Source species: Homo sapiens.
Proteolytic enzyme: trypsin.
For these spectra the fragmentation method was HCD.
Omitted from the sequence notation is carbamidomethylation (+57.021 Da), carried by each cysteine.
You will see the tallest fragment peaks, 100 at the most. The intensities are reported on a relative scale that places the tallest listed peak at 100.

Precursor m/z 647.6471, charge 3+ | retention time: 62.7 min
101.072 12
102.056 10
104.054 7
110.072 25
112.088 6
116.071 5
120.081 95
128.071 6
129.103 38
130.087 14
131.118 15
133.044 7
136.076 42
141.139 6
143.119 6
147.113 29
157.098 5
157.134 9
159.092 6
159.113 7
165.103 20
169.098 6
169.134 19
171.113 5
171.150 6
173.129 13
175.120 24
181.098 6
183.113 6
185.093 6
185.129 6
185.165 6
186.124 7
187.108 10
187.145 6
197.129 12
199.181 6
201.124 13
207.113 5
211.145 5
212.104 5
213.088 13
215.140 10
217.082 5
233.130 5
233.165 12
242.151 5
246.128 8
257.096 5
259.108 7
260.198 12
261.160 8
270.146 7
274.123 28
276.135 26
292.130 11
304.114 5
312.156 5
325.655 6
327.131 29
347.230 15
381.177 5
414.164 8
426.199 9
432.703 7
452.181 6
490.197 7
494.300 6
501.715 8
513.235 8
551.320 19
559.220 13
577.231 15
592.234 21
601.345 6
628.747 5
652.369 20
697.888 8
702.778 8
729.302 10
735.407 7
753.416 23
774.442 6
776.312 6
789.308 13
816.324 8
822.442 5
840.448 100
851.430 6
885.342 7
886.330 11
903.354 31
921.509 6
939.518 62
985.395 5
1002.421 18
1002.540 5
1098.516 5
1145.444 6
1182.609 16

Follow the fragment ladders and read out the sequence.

With a charge of 3+, the precursor at m/z 647.6471 amounts to 1939.919 Da as a neutral molecule.

y-ion ladder, read starting at the C-terminus, from H2O plus a proton (19.018):
y1 147.113: +128.095 = K
y2 260.198: +113.085 = L/I
y3 347.230: +87.032 = S
y4 494.300: +147.070 = F
y5 551.320: +57.020 = G
y6 652.369: +101.049 = T
y7 753.416: +101.047 = T
y8 840.448: +87.032 = S
y9 939.518: +99.070 = V
Between the last y ion and the whole peptide (MH+): 1001.41 = an unread stretch

b series, N-terminal residue first, counted from a proton (1.007):
b2 274.123: +273.116 = maybe C(+57.02) + L/I, or S + W; order not shown
b4 490.197: +216.074 = maybe D + T, or E + S; order not shown
b5 577.231: +87.034 = S
b7 789.308: +212.077 = maybe D + P; order not shown
b8 903.354: +114.046 = N
b9 1002.421: +99.067 = V

Sequence with mass gaps: <273.116><216.074>S<212.077>NVVSTTGFSLK. L is written for L/I.

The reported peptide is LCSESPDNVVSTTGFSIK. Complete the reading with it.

Gap 273.116 -> LC[Carbamidomethyl] (273.115)
Gap 216.074 -> SE (216.075)
Gap 212.077 -> PD (212.080)
Total: 1939.920 Da calculated, 1939.919 Da from the precursor.

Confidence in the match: 0.99
Explained peaks: 102.056 imm(E); 120.081 imm(F); 129.103 y(1)-18; 130.087 y(1)-17; 133.044 imm(C(cam)); 147.113 y(1); 157.098 internal-SP-28; 159.113 internal-VS-28; 169.098 internal-VS-18; 173.129 internal-SI-28; 183.113 internal-SI-18; 185.093 internal-SP; 187.108 internal-VS; 201.124 internal-SI; 213.088 internal-PD; 217.082 internal-SE; 246.128 a(2); 260.198 y(2); 274.123 b(2); 292.130 internal-GFS; 304.114 internal-SES; 327.131 internal-PDN; 347.230 y(3); 414.164 internal-SPDN; 426.199 internal-PDNV; 490.197 b(4); 494.300 y(4); 551.320 y(5); 559.220 b(5)-18; 577.231 b(5); 652.369 y(6); 735.407 y(7)-18; 753.416 y(7); 789.308 b(7); 822.442 y(8)-18; 840.448 y(8); 885.342 b(8)-18; 886.330 b(8)-17; 903.354 b(8); 921.509 y(9)-18; 939.518 y(9); 985.395 b(9)-17; 1002.421 b(9)